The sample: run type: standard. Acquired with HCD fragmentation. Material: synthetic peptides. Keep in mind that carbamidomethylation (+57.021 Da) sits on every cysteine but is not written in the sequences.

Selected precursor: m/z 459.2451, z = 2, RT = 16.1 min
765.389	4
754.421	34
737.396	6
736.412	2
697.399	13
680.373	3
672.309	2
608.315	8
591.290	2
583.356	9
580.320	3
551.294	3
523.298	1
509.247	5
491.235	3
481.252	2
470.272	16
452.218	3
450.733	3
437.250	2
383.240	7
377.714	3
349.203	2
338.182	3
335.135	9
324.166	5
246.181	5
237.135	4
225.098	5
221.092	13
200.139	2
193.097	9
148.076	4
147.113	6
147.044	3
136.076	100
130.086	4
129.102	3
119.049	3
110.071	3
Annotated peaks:
- 147.113: y1+ +K
- 246.181: y2+ +V
- 383.240: y3+ +H
- 470.272: y4+ +S
- 583.356: y5+ +L
- 697.399: y6+ +N
- 349.203: y6++
- 754.421: y7+ +G
- 377.714: y7++
- 221.092: b2+ +YG
- 335.135: b3+ +N
- 672.309: b6+ +LSH
- 129.102: y1-H2O+
- 130.086: y1-NH3+
- 680.373: y6-NH3+
- 736.412: y7-H2O+
- 737.396: y7-NH3+
- 193.097: a2+
- 450.733: prec-NH3++
- 225.098: internal SH
- 237.135: internal HV
- 324.166: internal SHV
- 338.182: internal LSH
- 437.250: internal LSHV
- 110.071: imm. H
- 136.076: imm. Y
Peptide call: YGNLSHVK (0.99)
Monoisotopic mass: 916.4767 Da | Matched intensity: 86% | Precursor neutral mass: 916.476 Da | Order not fixed by the main ion series: none